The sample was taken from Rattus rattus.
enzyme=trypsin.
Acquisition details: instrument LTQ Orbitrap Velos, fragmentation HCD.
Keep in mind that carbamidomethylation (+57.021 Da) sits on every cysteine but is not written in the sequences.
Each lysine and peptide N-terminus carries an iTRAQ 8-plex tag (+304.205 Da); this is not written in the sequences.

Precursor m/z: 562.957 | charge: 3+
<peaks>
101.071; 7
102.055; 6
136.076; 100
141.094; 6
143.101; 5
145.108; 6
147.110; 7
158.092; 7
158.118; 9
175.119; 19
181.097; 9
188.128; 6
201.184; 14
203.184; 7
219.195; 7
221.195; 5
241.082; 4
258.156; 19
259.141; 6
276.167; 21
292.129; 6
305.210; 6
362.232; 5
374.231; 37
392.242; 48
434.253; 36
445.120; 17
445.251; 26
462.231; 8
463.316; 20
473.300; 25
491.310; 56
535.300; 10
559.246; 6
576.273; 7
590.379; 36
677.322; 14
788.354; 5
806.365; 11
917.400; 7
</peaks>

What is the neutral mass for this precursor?
Neutral mass: 1685.849 Da; formula: (m/z − 1.00728) × 3.

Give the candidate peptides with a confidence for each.
SVVYQETNGETR
Confidence: 99%

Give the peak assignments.
immonium Q (101.07) | immonium E (102.06) | immonium Y (136.08) | y1-NH3 (158.09) | y1 (175.12) | y2-H2O (258.16) | y2-NH3 (259.14) | y2 (276.17) | internal YQ (292.13) | intact tag (305.21) | b1 (392.24) | y4 (462.23) | a2 (463.32) | b2-H2O (473.30) | b2 (491.31) | y5-NH3 (559.25) | y5 (576.27) | b3 (590.38) | y6 (677.32) | y7-H2O (788.35) | y7 (806.37) | y8-NH3 (917.40)

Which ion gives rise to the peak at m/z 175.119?
For m/z 175.119, the assignment is y1: the last residue (R), charge 1+.

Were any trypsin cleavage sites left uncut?
No.

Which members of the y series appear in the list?
y1, y2, y4, y5, y6 and y7.